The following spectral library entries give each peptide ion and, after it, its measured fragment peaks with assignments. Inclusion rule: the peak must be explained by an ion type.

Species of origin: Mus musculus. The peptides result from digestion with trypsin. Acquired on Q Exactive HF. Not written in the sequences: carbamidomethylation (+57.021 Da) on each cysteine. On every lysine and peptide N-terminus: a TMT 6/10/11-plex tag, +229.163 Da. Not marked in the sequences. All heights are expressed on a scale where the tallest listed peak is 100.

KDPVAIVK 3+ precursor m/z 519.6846
1. 230.171 100 (whole tag)
2. 268.166 8 (int PVA)
3. 294.218 6 (b1++)
4. 351.732 77 (b2++)
5. 376.276 40 (y1)
6. 400.258 5 (b3++)
7. 449.793 6 (b4++)
8. 475.345 20 (y2)
9. 485.310 11 (b5++)
10. 588.430 8 (y3)
11. 659.466 11 (y4)
12. 702.458 9 (b2)
13. 855.589 13 (y6)
Confidence in the match: confident, 99%

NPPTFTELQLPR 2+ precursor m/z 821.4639
1. 101.072 4 (Q immonium)
2. 120.081 9 (F immonium)
3. 158.093 4 (y1-NH3)
4. 175.119 9 (y1)
5. 230.171 100 (whole tag)
6. 255.146 12 (y2-NH3)
7. 272.172 9 (y2)
8. 296.161 3 (int PPT)
9. 316.218 20 (a1)
10. 344.214 36 (b1)
11. 368.230 3 (y3-NH3)
12. 385.255 3 (y3)
13. 441.266 4 (b2)
14. 513.315 3 (y4)
15. 621.355 3 (b4-H2O)
16. 626.400 11 (y5)
17. 639.368 4 (b4)
18. 673.319 5 (int PPTFTE)
19. 856.489 5 (y7)
20. 887.484 3 (b6)
21. 1003.559 5 (y8)
22. 1016.531 6 (b7)
23. 1104.600 4 (y9)
24. 1105.610 5 (y9 M+1)
25. 1201.663 9 (y10)
26. 1298.718 14 (y11)
27. 1299.717 16 (y11 M+1)
Confidence in the match: confident, 99%

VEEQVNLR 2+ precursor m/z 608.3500
1. 101.072 10 (Q immonium)
2. 102.056 9 (E immonium)
3. 112.088 9 (R-NH3 immonium)
4. 158.093 21 (y1-NH3)
5. 175.119 66 (y1)
6. 200.140 17 (int QV-CO)
7. 214.120 4 (int VN)
8. 228.135 12 (int QV)
9. 230.171 100 (whole tag)
10. 240.098 10 (int EQ-H2O)
11. 241.082 10 (int EE-H2O)
12. 258.109 10 (int EQ)
13. 259.093 8 (int EE)
14. 271.177 8 (y2-NH3)
15. 288.204 10 (y2)
16. 301.244 21 (a1)
17. 329.239 20 (b1)
18. 369.141 11 (int EEQ-H2O)
19. 385.219 13 (y3-NH3)
20. 387.152 11 (int EEQ)
21. 402.246 4 (y3)
22. 430.288 3 (a2)
23. 458.282 31 (b2)
24. 501.315 4 (y4)
25. 559.331 10 (a3)
26. 587.325 49 (b3)
27. 629.375 20 (y5)
28. 687.389 21 (a4)
29. 715.385 79 (b4)
30. 758.417 14 (y6)
31. 786.456 4 (a5)
32. 814.453 22 (b5)
33. 887.460 20 (y7)
34. 928.497 20 (b6)
Confidence in the match: confident, 99%

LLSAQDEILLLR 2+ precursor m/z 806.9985
1. 101.072 4 (Q immonium)
2. 102.056 6 (E immonium)
3. 112.088 4 (R-NH3 immonium)
4. 158.093 10 (y1-NH3)
5. 175.119 48 (y1)
6. 199.181 8 (int IL-CO)
7. 227.176 11 (int IL)
8. 230.170 100 (whole tag)
9. 243.134 4 (int EI)
10. 244.093 6 (int QD)
11. 245.077 7 (int DE)
12. 271.177 11 (y2-NH3)
13. 288.203 8 (y2)
14. 315.130 4 (int AQD)
15. 315.260 35 (a1)
16. 343.254 48 (b1)
17. 356.218 5 (int EIL)
18. 358.161 6 (int DEI)
19. 373.135 4 (int QDE)
20. 384.262 4 (y3-NH3)
21. 401.287 6 (y3)
22. 402.162 3 (int SAQD)
23. 428.344 6 (a2)
24. 456.339 23 (b2)
25. 514.372 5 (y4)
26. 525.360 4 (b3-H2O)
27. 543.371 17 (b3)
28. 596.398 3 (b4-H2O)
29. 614.409 13 (b4)
30. 627.456 15 (y5)
31. 742.468 13 (b5)
32. 756.499 37 (y6)
33. 857.495 32 (b6)
34. 871.529 5 (y7)
35. 958.541 6 (a7)
36. 986.537 43 (b7)
37. 999.585 4 (y8)
38. 1070.619 7 (y9)
39. 1099.620 15 (b8)
40. 1157.656 18 (y10)
41. 1212.701 7 (b9)
42. 1270.739 19 (y11)
Confidence in the match: confident, 99%

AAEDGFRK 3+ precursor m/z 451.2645
1. 102.056 9 (E immonium)
2. 112.087 7 (R-NH3 immonium)
3. 120.081 50 (F immonium)
4. 177.103 16 (int GF-CO)
5. 201.087 4 (int AE)
6. 205.098 3 (int GF)
7. 230.171 100 (whole tag)
8. 258.179 4 (y2-NH3++)
9. 273.213 11 (a1)
10. 301.208 20 (b1)
11. 344.250 7 (a2)
12. 361.199 3 (int GFR)
13. 368.738 54 (y4++)
14. 372.245 23 (b2)
15. 376.276 50 (y1)
16. 426.250 6 (y5++)
17. 473.293 9 (a3)
18. 501.288 23 (b3)
19. 515.351 18 (y2-NH3)
20. 526.289 4 (y7++)
21. 616.315 42 (b4)
22. 662.421 3 (y3-NH3)
23. 673.337 20 (b5)
24. 719.442 6 (y4-NH3)
25. 834.468 3 (y5-NH3)
Confidence in the match: confident, 99%

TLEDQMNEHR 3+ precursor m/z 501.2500
1. 101.072 15 (Q immonium)
2. 102.056 28 (E immonium)
3. 104.054 25 (M immonium)
4. 110.072 54 (H immonium)
5. 112.088 13 (R-NH3 immonium)
6. 158.093 24 (y1-NH3)
7. 175.119 100 (y1)
8. 230.171 55 (whole tag)
9. 249.099 12 (int EH-H2O)
10. 267.109 4 (int EH)
11. 295.152 10 (y2-NH3)
12. 303.223 16 (a1)
13. 312.179 49 (y2)
14. 331.218 58 (b1)
15. 416.308 17 (a2)
16. 423.211 10 (y3-H2O)
17. 426.293 7 (b2-H2O)
18. 441.221 10 (y3)
19. 444.303 75 (b2)
20. 538.240 11 (y4-NH3)
21. 545.352 16 (a3)
22. 555.264 37 (y4)
23. 573.346 56 (b3)
24. 670.360 8 (b4-H2O)
25. 686.307 18 (y5)
26. 688.373 69 (b4)
27. 797.332 11 (y6-NH3)
28. 816.429 14 (b5)
Confidence in the match: confident, 99%